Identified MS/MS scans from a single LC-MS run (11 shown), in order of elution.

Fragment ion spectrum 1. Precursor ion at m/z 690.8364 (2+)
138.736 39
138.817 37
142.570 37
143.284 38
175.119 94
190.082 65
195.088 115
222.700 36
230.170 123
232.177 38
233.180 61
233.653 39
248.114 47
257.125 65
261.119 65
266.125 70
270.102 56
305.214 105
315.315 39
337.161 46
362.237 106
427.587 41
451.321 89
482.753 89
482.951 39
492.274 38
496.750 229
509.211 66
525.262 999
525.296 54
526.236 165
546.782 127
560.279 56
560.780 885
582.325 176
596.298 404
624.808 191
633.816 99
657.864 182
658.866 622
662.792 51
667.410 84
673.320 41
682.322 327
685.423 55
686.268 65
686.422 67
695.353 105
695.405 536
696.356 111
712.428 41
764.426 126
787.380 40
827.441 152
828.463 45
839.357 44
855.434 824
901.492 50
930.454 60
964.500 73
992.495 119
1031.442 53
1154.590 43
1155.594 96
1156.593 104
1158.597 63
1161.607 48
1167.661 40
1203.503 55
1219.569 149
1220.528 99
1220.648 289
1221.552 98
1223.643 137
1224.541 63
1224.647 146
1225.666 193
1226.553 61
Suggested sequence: [+304.2071]-GYGLC[+57.0215]HGAAGN (prob. 99%)
Modified residues: a TMTpro tag on the N-terminus and carbamidomethylation on C5; Chemical formula: C52[13C]7H90N16[15N]2O18S; Monoisotopic mass: 1379.6577 Da; Cleavages seen: 10 of 10; Termini: one end was not made by the enzyme
Fragment annotation: {"190.082": "y2+", "195.088": "internal HG", "257.125": "internal GAAG", "261.119": "y3+", "266.125": "internal HGA", "305.214": "whole tag", "337.161": "internal HGAA", "362.237": "b1+", "496.750": "b6++", "509.211": "y6-NH3+", "525.262": "b7++", "525.296": "b2+", "526.236": "y6+", "560.780": "b8++", "582.325": "b3+", "596.298": "b9++", "624.808": "b10++", "667.410": "a4+", "682.322": "precursor-NH3++", "686.268": "y7+", "695.405": "b4+", "827.441": "a5+", "855.434": "b5+", "964.500": "a6+", "992.495": "b6+"}

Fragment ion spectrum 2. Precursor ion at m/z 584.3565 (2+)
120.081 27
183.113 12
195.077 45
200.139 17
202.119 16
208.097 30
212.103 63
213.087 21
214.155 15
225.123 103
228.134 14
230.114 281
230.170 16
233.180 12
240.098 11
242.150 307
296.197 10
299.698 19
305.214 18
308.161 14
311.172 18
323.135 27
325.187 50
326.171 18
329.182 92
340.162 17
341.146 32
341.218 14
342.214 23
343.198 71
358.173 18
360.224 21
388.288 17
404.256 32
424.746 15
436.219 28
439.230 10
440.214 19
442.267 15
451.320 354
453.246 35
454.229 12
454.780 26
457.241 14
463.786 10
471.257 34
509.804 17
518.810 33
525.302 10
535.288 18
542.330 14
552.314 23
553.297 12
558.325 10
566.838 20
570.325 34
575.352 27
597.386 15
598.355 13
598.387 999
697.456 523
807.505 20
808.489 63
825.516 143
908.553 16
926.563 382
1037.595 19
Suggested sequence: LQTQVFK[+304.2071] (prob. 98%)
Modified residues: a TMTpro tag on K7; Chemical formula: C48[13C]7H91N11[15N]2O14; Monoisotopic mass: 1166.6984 Da; Cleavages seen: 5 of 6
Fragment annotation: {"120.081": "imm F", "200.139": "internal QV-CO", "202.119": "internal QT-CO", "212.103": "internal QT-H2O", "214.155": "a2+", "225.123": "b2-NH3+", "228.134": "internal QV", "230.114": "internal QT", "242.150": "b2+", "305.214": "whole tag", "311.172": "internal TQV-H2O", "325.187": "b3-H2O+", "326.171": "b3-NH3+", "329.182": "internal TQV", "340.162": "internal QTQ-H2O", "343.198": "b3+", "358.173": "internal QTQ", "451.320": "y1+", "453.246": "b4-H2O+", "454.229": "b4-NH3+", "454.780": "y5-H2O++", "457.241": "internal QTQV", "463.786": "y5++", "471.257": "b4+", "518.810": "y6-H2O++", "542.330": "a5+", "552.314": "b5-H2O+", "553.297": "b5-NH3+", "570.325": "b5+", "575.352": "precursor-H2O++", "598.387": "y2+", "697.456": "y3+", "807.505": "y4-H2O+", "808.489": "y4-NH3+", "825.516": "y4+", "908.553": "y5-H2O+", "926.563": "y5+", "1037.595": "y6-NH3+"}

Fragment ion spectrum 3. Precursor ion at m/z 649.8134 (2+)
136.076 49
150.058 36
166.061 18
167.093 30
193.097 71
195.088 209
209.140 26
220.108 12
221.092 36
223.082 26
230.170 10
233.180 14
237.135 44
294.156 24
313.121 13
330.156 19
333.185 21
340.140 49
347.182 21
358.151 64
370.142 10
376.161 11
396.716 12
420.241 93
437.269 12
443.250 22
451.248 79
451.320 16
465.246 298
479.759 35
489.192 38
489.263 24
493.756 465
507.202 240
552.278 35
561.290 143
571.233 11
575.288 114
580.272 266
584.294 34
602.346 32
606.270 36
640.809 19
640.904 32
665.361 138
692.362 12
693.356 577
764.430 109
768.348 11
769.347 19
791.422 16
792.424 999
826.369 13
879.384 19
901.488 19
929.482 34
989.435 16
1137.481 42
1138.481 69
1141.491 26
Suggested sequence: [+304.2071]-DC[+57.0215]IVHGYM (prob. 99%)
Modified residues: a TMTpro tag on the N-terminus and carbamidomethylation on C2; Chemical formula: C50[13C]7H88N12[15N]2O16S2; Monoisotopic mass: 1297.6120 Da; Cleavages seen: 7 of 7; Termini: one end was not made by the enzyme
Fragment annotation: {"136.076": "imm Y", "150.058": "y1+", "167.093": "internal HG-CO", "193.097": "internal GY-CO", "195.088": "internal HG", "209.140": "internal VH-CO", "221.092": "internal GY", "237.135": "internal VH", "294.156": "internal VHG", "313.121": "y2+", "358.151": "internal HGY", "370.142": "y3+", "420.241": "b1+", "465.246": "b5++", "489.192": "y4-H2O+", "493.756": "b6++", "507.202": "y4+", "552.278": "a2+", "575.288": "b7++", "580.272": "b2+", "606.270": "y5+", "640.809": "precursor-H2O++", "665.361": "a3+", "693.356": "b3+", "764.430": "a4+", "792.424": "b4+", "879.384": "y7+", "901.488": "a5+", "929.482": "b5+"}

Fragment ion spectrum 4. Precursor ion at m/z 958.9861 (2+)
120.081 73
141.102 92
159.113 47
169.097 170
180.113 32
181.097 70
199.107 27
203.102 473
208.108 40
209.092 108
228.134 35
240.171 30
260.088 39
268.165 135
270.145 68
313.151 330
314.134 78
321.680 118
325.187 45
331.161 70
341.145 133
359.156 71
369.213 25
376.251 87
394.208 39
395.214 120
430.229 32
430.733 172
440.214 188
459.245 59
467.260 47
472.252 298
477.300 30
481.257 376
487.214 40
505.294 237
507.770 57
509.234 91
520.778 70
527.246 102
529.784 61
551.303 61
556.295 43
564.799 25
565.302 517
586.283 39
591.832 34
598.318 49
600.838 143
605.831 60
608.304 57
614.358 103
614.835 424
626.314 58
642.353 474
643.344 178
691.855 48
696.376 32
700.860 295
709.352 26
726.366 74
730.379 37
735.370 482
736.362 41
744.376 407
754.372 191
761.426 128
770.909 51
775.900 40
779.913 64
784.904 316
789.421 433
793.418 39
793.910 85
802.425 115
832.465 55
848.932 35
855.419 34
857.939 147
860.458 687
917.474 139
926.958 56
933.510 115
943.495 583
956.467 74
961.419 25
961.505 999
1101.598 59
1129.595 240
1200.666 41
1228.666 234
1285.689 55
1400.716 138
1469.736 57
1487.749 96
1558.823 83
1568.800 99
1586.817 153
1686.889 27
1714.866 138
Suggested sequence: [+304.2071]-AEHFATPAVGDSVQPS (prob. 99%)
Modified residues: a TMTpro tag on the N-terminus; Chemical formula: C78[13C]7H130N20[15N]2O28; Monoisotopic mass: 1915.9600 Da; Cleavages seen: 13 of 15; Termini: one end was not made by the enzyme
Fragment annotation: {"120.081": "imm F", "141.102": "internal PA-CO", "169.097": "internal PA", "181.097": "internal TP-H2O", "199.107": "internal TP", "203.102": "y2+", "228.134": "internal VQ", "260.088": "internal GDS", "268.165": "internal PAV", "270.145": "internal ATP", "313.151": "y3-H2O+", "314.134": "y3-NH3+", "325.187": "internal VQP", "331.161": "y3+", "359.156": "internal VGDS", "369.213": "internal TPAV", "376.251": "b1+", "430.229": "y4+", "440.214": "internal PAVGD", "477.300": "a2+", "505.294": "b2+", "527.246": "internal PAVGDS", "556.295": "b8-H2O++", "565.302": "b8++", "605.831": "b9-H2O++", "614.358": "a3+", "614.835": "b9++", "642.353": "b3+", "643.344": "b10++", "691.855": "b11-H2O++", "700.860": "b11++", "735.370": "b12-H2O++", "744.376": "b12++", "761.426": "a4+", "784.904": "b13-H2O++", "789.421": "b4+", "793.910": "b13++", "832.465": "a5+", "848.932": "b14-H2O++", "857.939": "b14++", "860.458": "b5+", "933.510": "a6+", "943.495": "b6-H2O+", "956.467": "y10+", "961.505": "b6+", "1101.598": "a8+", "1129.595": "b8+", "1200.666": "a9+", "1228.666": "b9+", "1285.689": "b10+", "1400.716": "b11+", "1469.736": "b12-H2O+", "1487.749": "b12+", "1558.823": "a13+", "1568.800": "b13-H2O+", "1586.817": "b13+", "1714.866": "b14+"}

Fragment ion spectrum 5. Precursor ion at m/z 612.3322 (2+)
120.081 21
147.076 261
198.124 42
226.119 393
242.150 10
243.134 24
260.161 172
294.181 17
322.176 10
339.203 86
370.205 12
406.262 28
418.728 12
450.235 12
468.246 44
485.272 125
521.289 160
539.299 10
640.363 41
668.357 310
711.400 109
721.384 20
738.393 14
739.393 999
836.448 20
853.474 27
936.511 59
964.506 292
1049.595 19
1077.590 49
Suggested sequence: [+304.2071]-TDFAPQLQ (prob. 99%)
Modified residues: a TMTpro tag on the N-terminus; Chemical formula: C49[13C]7H87N11[15N]2O17; Monoisotopic mass: 1222.6518 Da; Cleavages seen: 7 of 7; Termini: one end was not made by the enzyme
Fragment annotation: {"120.081": "imm F", "147.076": "y1+", "198.124": "internal PQ-CO", "226.119": "internal PQ", "242.150": "y2-H2O+", "243.134": "y2-NH3+", "260.161": "y2+", "339.203": "internal PQL", "406.262": "b1+", "468.246": "y4-NH3+", "485.272": "y4+", "521.289": "b2+", "640.363": "a3+", "668.357": "b3+", "711.400": "a4+", "721.384": "b4-H2O+", "739.393": "b4+", "836.448": "b5+", "936.511": "a6+", "964.506": "b6+", "1049.595": "a7+", "1077.590": "b7+"}

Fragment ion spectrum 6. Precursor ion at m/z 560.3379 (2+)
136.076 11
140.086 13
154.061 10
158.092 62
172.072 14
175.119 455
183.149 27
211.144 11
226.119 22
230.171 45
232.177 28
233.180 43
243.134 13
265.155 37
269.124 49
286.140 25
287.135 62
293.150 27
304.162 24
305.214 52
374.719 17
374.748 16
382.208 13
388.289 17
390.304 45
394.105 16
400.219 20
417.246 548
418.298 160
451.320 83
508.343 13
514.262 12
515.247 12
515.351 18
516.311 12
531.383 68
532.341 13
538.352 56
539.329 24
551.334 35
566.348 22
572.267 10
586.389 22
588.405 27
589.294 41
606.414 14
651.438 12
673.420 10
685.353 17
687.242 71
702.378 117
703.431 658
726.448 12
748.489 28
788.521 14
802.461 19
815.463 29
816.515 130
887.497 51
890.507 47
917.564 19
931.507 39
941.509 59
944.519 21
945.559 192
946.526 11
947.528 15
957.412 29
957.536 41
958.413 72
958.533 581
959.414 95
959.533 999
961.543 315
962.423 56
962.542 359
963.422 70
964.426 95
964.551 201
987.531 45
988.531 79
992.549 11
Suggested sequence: [+304.2071]-ILGDIER (prob. 99%)
Modified residues: a TMTpro tag on the N-terminus; Chemical formula: C43[13C]7H87N11[15N]2O15; Monoisotopic mass: 1118.6620 Da; Cleavages seen: 6 of 6; Termini: one end was not made by the enzyme
Fragment annotation: {"158.092": "y1-NH3+", "175.119": "y1+", "286.140": "internal LGD", "287.135": "y2-NH3+", "304.162": "y2+", "305.214": "whole tag", "390.304": "a1+", "400.219": "y3-NH3+", "417.246": "y3+", "418.298": "b1+", "514.262": "y4-H2O+", "515.247": "y4-NH3+", "531.383": "b2+", "551.334": "precursor-H2O++", "572.267": "y5-NH3+", "588.405": "b3+", "589.294": "y5+", "685.353": "y6-NH3+", "702.378": "y6+", "703.431": "b4+", "788.521": "a5+", "816.515": "b5+", "917.564": "a6+", "945.559": "b6+"}

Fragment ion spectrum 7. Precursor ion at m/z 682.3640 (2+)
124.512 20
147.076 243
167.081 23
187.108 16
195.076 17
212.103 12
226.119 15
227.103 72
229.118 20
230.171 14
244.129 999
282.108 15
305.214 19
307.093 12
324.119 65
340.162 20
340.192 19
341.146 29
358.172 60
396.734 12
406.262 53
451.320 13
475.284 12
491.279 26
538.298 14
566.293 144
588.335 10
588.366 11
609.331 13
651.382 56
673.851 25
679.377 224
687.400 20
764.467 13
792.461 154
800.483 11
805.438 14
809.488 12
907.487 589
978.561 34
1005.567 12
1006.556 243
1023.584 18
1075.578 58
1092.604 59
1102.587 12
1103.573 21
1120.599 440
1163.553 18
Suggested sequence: [+304.2071]-TC[+57.0215]ILDVNPQ (prob. 99%)
Modified residues: a TMTpro tag on the N-terminus and carbamidomethylation on C2; Chemical formula: C52[13C]7H99N13[15N]2O19S; Monoisotopic mass: 1362.7138 Da; Cleavages seen: 8 of 8; Termini: one end was not made by the enzyme
Fragment annotation: {"147.076": "y1+", "212.103": "internal NP", "226.119": "y2-H2O+", "227.103": "y2-NH3+", "229.118": "internal LD", "244.129": "y2+", "305.214": "whole tag", "340.162": "y3-H2O+", "341.146": "y3-NH3+", "358.172": "y3+", "406.262": "b1+", "538.298": "a2+", "566.293": "b2+", "651.382": "a3+", "673.851": "precursor-NH3++", "679.377": "b3+", "764.467": "a4+", "792.461": "b4+", "907.487": "b5+", "978.561": "a6+", "1006.556": "b6+", "1092.604": "a7+", "1102.587": "b7-H2O+", "1103.573": "b7-NH3+", "1120.599": "b7+"}

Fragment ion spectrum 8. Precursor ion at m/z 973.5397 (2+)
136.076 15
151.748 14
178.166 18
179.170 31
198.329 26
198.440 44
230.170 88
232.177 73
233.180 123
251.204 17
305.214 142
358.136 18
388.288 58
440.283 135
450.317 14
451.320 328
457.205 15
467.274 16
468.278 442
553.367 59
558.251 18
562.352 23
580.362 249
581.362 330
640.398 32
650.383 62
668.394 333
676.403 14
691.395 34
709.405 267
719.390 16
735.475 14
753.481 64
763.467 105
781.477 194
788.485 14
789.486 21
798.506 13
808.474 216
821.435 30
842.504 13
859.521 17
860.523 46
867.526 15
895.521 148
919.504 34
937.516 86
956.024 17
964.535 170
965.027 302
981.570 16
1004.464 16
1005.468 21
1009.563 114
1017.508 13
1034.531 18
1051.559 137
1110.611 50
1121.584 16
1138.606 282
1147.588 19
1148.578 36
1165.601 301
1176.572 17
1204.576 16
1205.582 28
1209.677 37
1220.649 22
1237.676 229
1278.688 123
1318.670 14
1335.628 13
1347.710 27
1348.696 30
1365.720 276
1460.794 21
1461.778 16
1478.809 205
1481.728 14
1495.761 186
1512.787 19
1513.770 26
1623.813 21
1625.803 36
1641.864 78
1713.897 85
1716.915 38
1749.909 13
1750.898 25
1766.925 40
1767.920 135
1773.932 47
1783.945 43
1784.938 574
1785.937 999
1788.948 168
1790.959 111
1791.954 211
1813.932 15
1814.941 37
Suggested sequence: [+304.2071]-YLSINNEVEEK[+304.2071] (prob. 99%)
Modified residues: a TMTpro tag on the N-terminus and a TMTpro tag on K11; Chemical formula: C74[13C]14H142N16[15N]4O28; Monoisotopic mass: 1945.0654 Da; Cleavages seen: 10 of 10; Termini: one end was not made by the enzyme
Fragment annotation: {"136.076": "imm Y", "305.214": "whole tag", "358.136": "internal NNE", "440.283": "a1+", "451.320": "y1+", "457.205": "internal NNEV", "468.278": "b1+", "553.367": "a2+", "562.352": "y2-H2O+", "580.362": "y2+", "581.362": "b2+", "640.398": "a3+", "650.383": "b3-H2O+", "668.394": "b3+", "691.395": "y3-H2O+", "709.405": "y3+", "753.481": "a4+", "763.467": "b4-H2O+", "781.477": "b4+", "808.474": "y4+", "867.526": "a5+", "895.521": "b5+", "919.504": "y5-H2O+", "937.516": "y5+", "964.535": "precursor-H2O++", "965.027": "precursor-NH3++", "981.570": "a6+", "1009.563": "b6+", "1034.531": "y6-NH3+", "1051.559": "y6+", "1110.611": "a7+", "1121.584": "b7-NH3+", "1138.606": "b7+", "1147.588": "y7-H2O+", "1148.578": "y7-NH3+", "1165.601": "y7+", "1209.677": "a8+", "1220.649": "b8-NH3+", "1237.676": "b8+", "1278.688": "y8+", "1347.710": "y9-H2O+", "1348.696": "b9-H2O+", "1365.720": "y9+", "1460.794": "y10-H2O+", "1461.778": "y10-NH3+", "1478.809": "y10+", "1495.761": "b10+"}

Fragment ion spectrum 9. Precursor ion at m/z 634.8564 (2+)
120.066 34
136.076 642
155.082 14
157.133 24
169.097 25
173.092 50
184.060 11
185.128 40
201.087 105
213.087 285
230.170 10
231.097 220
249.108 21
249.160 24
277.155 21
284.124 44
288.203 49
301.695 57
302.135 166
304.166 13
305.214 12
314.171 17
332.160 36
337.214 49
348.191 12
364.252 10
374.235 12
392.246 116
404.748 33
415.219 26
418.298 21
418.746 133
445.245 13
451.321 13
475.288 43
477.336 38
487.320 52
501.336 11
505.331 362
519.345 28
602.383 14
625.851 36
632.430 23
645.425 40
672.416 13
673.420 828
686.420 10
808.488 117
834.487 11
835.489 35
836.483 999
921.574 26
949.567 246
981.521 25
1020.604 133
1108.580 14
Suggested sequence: [+304.2071]-SIPAYLAET (prob. 99%)
Modified residues: a TMTpro tag on the N-terminus; Chemical formula: C52[13C]7H94N10[15N]2O18; Monoisotopic mass: 1267.6985 Da; Cleavages seen: 8 of 8; Termini: one end was not made by the enzyme
Fragment annotation: {"120.066": "y1+", "136.076": "imm Y", "157.133": "internal LA-CO", "169.097": "internal PA", "173.092": "internal AE-CO", "185.128": "internal LA", "201.087": "internal AE", "231.097": "y2-H2O+", "249.108": "y2+", "249.160": "internal YL-CO", "277.155": "internal YL", "302.135": "y3-H2O+", "305.214": "whole tag", "314.171": "internal LAE", "332.160": "internal PAY", "348.191": "internal AYL", "364.252": "a1+", "392.246": "b1+", "415.219": "y4-H2O+", "445.245": "internal IPAY", "477.336": "a2+", "487.320": "b2-H2O+", "505.331": "b2+", "602.383": "b3+", "625.851": "precursor-H2O++", "645.425": "a4+", "673.420": "b4+", "808.488": "a5+", "836.483": "b5+", "921.574": "a6+", "949.567": "b6+", "1020.604": "b7+"}

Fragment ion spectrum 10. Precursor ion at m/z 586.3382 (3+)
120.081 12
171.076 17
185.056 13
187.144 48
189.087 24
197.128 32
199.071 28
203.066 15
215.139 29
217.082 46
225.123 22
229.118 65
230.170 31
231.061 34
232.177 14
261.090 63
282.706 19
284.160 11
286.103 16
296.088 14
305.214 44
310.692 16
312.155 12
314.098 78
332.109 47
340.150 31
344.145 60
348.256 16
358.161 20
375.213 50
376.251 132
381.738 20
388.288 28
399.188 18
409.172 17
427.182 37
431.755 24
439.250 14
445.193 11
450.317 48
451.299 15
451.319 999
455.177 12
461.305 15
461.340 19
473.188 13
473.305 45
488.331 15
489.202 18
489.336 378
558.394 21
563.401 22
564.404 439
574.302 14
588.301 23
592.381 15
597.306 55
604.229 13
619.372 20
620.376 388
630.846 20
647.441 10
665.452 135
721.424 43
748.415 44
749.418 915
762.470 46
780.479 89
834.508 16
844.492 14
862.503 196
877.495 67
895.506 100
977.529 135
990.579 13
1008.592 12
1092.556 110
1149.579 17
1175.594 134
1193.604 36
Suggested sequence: [+304.2071]-AIMELDDTLK[+304.2071] (prob. 99%)
Modified residues: a TMTpro tag on the N-terminus and a TMTpro tag on K10; Chemical formula: C65[13C]14H135N13[15N]4O24S; Monoisotopic mass: 1755.9938 Da; Cleavages seen: 9 of 9; Termini: one end was not made by the enzyme
Fragment annotation: {"187.144": "internal TL-CO", "189.087": "internal DT-CO", "197.128": "internal TL-H2O", "199.071": "internal DT-H2O", "203.066": "internal DD-CO", "215.139": "internal TL", "217.082": "internal DT", "229.118": "internal LD", "231.061": "internal DD", "261.090": "internal ME", "282.706": "y2++", "305.214": "whole tag", "314.098": "internal DDT-H2O", "332.109": "internal DDT", "340.150": "internal ELD-H2O", "344.145": "internal LDD", "348.256": "a1+", "358.161": "internal ELD", "376.251": "b1+", "381.738": "y4-H2O++", "439.250": "y5-H2O++", "445.193": "internal LDDT", "451.319": "y1+", "461.340": "a2+", "473.188": "internal ELDD", "489.202": "internal MELD", "489.336": "b2+", "564.404": "y2+", "592.381": "a3+", "620.376": "b3+", "647.441": "y3-H2O+", "665.452": "y3+", "721.424": "a4+", "749.418": "b4+", "762.470": "y4-H2O+", "780.479": "y4+", "834.508": "a5+", "844.492": "b5-H2O+", "862.503": "b5+", "877.495": "y5-H2O+", "895.506": "y5+", "977.529": "b6+", "990.579": "y6-H2O+", "1008.592": "y6+", "1092.556": "b7+", "1175.594": "b8-H2O+", "1193.604": "b8+"}

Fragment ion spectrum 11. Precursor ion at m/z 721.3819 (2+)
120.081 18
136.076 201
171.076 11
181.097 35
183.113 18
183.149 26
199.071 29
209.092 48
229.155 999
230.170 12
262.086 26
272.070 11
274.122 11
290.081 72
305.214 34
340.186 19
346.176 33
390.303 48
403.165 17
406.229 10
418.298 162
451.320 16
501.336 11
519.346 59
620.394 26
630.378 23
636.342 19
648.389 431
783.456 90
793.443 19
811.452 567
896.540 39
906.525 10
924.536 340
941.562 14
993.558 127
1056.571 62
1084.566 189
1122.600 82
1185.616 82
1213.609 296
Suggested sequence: [+304.2071]-ITEYLC[+57.0215]EPL (prob. 99%)
Modified residues: a TMTpro tag on the N-terminus and carbamidomethylation on C6; Chemical formula: C59[13C]7H105N11[15N]2O20S; Monoisotopic mass: 1440.7495 Da; Cleavages seen: 7 of 8; Termini: one end was not made by the enzyme
Fragment annotation: {"136.076": "imm Y", "229.155": "y2+", "262.086": "internal C[+57.0215]E-CO", "272.070": "internal C[+57.0215]E-H2O", "274.122": "internal LC[+57.0215]", "290.081": "internal C[+57.0215]E", "305.214": "whole tag", "340.186": "y3-H2O+", "390.303": "a1+", "403.165": "internal LC[+57.0215]E", "418.298": "b1+", "501.336": "b2-H2O+", "519.346": "b2+", "620.394": "a3+", "630.378": "b3-H2O+", "648.389": "b3+", "783.456": "a4+", "793.443": "b4-H2O+", "811.452": "b4+", "896.540": "a5+", "906.525": "b5-H2O+", "924.536": "b5+", "1056.571": "a6+", "1084.566": "b6+", "1185.616": "a7+", "1213.609": "b7+"}

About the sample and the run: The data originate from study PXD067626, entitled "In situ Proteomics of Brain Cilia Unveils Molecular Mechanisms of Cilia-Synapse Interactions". Origin (species): Mus musculus. Experimental condition: extract: streptavidin-enriched biotinylated proteins; fraction: fraction 4. The proteins underwent trypsin digestion. The spectra were recorded with HCD fragmentation.